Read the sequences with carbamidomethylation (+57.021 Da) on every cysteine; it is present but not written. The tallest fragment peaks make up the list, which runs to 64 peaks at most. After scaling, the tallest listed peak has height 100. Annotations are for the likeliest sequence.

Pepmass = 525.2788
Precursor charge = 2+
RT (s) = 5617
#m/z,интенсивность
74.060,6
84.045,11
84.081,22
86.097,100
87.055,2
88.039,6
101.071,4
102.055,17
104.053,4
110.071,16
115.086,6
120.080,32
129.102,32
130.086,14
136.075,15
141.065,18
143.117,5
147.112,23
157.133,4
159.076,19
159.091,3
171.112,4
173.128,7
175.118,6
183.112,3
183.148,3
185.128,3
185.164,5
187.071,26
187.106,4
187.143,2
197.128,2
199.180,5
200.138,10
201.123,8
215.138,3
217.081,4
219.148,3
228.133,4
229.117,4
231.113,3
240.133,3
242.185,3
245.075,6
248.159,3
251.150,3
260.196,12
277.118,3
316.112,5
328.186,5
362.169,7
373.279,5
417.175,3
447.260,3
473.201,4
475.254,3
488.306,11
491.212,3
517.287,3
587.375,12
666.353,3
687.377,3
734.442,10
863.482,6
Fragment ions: 86.097 (L/I immonium), 120.080 (F immonium), 129.102 (y1-H2O), 187.071 (b2), 147.112 (y1), 84.081 (K-NH3 immonium), 159.076 (a2), 102.055 (E immonium), 130.086 (y1-NH3), 587.375 (y5), 260.196 (y2), 488.306 (y4), 84.045 (E-H2O immonium), 734.442 (y6), 201.123 (internal DI-CO), 362.169 (internal FVD), 88.039 (D immonium), 245.075 (internal DE), 863.482 (y7), 316.112 (b3), 373.279 (y3), 328.186 (internal VDI), 217.081 (internal DE-CO), 229.117 (internal DI), 277.118 (internal EF), 491.212 (internal DEFV), 475.254 (internal FVDI), 242.185 (y2-H2O)
Likeliest peptide: ADEFVDILK, firm, 99%
Theoretical neutral mass: 1048.5441 Da
Intensity explained: 70%
Bonds covered: 7 of 8
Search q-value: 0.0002
Measured neutral mass: 1048.543 Da
Order not shown by the fragments: A1-D2

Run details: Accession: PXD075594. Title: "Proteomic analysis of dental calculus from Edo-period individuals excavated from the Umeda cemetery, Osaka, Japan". Recorded for this sample: organism: Homo sapiens; material: dental calculus (archaeological). Cleavage enzyme: trypsin. Instrument used: Q Exactive Plus. Fragmentation used: HCD.